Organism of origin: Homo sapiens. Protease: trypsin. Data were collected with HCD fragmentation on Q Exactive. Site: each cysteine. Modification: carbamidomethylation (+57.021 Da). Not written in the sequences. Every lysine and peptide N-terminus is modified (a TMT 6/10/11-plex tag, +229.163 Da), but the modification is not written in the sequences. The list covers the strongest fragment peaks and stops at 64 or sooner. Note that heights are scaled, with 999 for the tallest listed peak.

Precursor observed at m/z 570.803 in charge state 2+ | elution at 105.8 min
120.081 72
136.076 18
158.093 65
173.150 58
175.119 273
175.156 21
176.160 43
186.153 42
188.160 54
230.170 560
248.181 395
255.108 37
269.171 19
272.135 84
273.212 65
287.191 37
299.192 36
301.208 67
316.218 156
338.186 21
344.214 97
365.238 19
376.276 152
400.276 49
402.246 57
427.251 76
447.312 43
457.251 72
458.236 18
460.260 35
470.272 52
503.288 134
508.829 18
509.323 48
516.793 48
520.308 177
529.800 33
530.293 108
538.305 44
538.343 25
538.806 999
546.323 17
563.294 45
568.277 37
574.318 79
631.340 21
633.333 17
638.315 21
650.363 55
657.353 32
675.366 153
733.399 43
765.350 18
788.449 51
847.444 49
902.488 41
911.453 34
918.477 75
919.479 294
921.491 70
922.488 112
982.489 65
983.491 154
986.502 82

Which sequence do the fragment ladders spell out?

Taking the precursor at m/z 570.803 with its charge of 2+, we get a neutral mass of 1139.591 Da.

Start at 19.018 (water plus a proton) and follow the y series from the C-terminus:
y1 175.119: +156.101 = R
y3 402.246: +227.127 = a gap that could be A + R, or L/I + N, or Q + V
y4 503.288: +101.042 = T
y5 650.363: +147.075 = F
MH+ minus the last y ion: 490.24 = a gap that could be C(+57.02) + T, or M(+15.99) + N, after taking off the terminal +229.16

b ladder (N-terminus first), start = proton (1.007):
b1 344.214: +343.207 = N with the terminal +229.16
b3 638.315: +294.101 = a gap that could be F + M(+15.99), or M + Y

Across the two ladders, b 344.214 to the complement of y 650.363: 147.03 = M(+15.99)

These singly charged ions give only part of the sequence: NM[Oxidation]FT[227.127 Da]R.

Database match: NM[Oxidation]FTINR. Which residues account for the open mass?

227.127: IN, 227.127 by calculation
Total: 1139.596 Da calculated, 1139.591 Da from the precursor.

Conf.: very strong
Matched peaks: 120.081 -> immonium F, 158.093 -> y1-NH3, 175.119 -> y1, 230.170 -> cleaved tag, 272.135 -> y2-NH3, 316.218 -> a1, 344.214 -> b1, 402.246 -> y3, 427.251 -> b2-CH4SO, 503.288 -> y4, 538.806 -> precursor-CH4SO 2+, 574.318 -> b3-CH4SO, 633.333 -> y5-NH3, 638.315 -> b3, 650.363 -> y5, 675.366 -> b4-CH4SO, 733.399 -> y6-CH4SO, 788.449 -> b5-CH4SO, 902.488 -> b6-CH4SO